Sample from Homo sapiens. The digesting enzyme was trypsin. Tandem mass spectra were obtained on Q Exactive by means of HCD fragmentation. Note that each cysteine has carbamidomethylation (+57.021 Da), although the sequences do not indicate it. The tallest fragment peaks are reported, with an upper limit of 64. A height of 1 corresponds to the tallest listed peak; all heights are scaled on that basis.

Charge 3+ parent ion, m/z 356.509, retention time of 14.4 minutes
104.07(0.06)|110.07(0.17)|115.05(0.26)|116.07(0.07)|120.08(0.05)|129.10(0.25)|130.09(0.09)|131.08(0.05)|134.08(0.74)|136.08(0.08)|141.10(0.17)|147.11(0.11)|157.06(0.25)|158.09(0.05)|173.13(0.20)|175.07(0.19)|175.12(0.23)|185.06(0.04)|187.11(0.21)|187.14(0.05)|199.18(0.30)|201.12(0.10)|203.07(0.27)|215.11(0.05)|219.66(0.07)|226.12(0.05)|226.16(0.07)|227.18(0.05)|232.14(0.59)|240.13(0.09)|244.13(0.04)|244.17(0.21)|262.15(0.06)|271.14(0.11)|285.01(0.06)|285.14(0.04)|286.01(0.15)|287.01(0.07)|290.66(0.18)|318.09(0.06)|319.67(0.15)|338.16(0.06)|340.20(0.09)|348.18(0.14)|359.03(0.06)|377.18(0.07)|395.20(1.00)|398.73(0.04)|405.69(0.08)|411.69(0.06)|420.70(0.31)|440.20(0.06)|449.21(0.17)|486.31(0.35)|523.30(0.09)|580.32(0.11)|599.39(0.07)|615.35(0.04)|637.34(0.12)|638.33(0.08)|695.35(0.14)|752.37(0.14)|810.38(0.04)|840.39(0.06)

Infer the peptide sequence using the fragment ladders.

With m/z 356.509 and charge 3+, the precursor has a neutral mass of 1066.505 Da.

The y series goes from the C-terminus, and its starting value is water plus a proton (19.018):
y1 175.12: +156.10 = R
y2 232.14: +57.02 = G
y3 395.20: +163.06 = Y
y? 637.34: +242.14 = a gap consistent with E + L/I, or K + N
y? 752.37: +115.03 = D
Final y -> MH+: 315.14 = unidentified residues

The steps fix [315.14 Da]D[242.14 Da]YGR, where a mass stands for residues that they leave open.

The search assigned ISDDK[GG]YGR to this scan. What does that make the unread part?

315.14 = ISD (calculated 315.143)
242.14 = K[GG] (calculated 242.138)
Peptide mass: 1066.504 Da (calculated).

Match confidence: almost certain
Fragment matches: y1 = 175.12; y2 = 232.14; y3 = 395.20; y4 = 637.34; y5 = 752.37; b2 = 201.12; y1-NH3 = 158.09; y2-NH3 = 215.11; a2 = 173.13; int SDD = 318.09; imm(Y) = 136.08